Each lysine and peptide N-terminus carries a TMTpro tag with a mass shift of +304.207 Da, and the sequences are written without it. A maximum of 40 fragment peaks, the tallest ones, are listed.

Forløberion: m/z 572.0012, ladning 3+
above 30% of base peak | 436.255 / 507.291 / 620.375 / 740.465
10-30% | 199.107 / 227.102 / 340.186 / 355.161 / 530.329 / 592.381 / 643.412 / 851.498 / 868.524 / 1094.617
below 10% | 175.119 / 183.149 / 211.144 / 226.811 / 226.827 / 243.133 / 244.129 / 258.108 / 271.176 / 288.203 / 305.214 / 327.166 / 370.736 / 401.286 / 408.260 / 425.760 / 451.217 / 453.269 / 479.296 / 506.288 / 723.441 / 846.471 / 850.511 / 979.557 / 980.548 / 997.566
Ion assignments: {"y(1)+ +R": 175.12, "y(2)+ +L": 288.20, "y(3)+ +I": 401.29, "y(4)+ +E": 530.33, "y(5)+ +L": 643.41, "y(6)+ +P": 740.47, "y(6)++": 370.74, "y(7)+ +Q": 868.52, "y(8)+ +E": 997.57, "y(9)+ +P": 1094.62, "b(1)+ +M": 436.26, "b(2)+ +A": 507.29, "b(3)+ +I": 620.38, "b(5)+ +PE": 846.47, "y(2)-NH3+": 271.18, "y(6)-NH3+": 723.44, "y(7)-H2O+": 850.51, "y(7)-NH3+": 851.50, "y(7)-H2O++": 425.76, "y(8)-H2O+": 979.56, "y(8)-NH3+": 980.55, "a(1)+": 408.26, "a(2)+": 479.30, "a(3)+": 592.38, "IP-CO internal": 183.15, "PE-CO internal": 199.11, "IP internal": 211.14, "PE internal": 227.10, "LE internal": 243.13, "EQ internal": 258.11, "IPE internal": 340.19, "PEQ internal": 355.16, "PLEI internal": 453.27, "intact tag": 305.21}
Top hit: MAIPEQPLEILR, very strong
Modifications: only the fixed ones
Elemental formula: C71[13C]7H133N17[15N]2O21S
Precursor mass error: -0.1 ppm
Explained intensity: 95%
Bonds covered: 11 of 11
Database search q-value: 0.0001
Order not shown by the fragments: none

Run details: Digested with trypsin. Acquired on Orbitrap Fusion Lumos.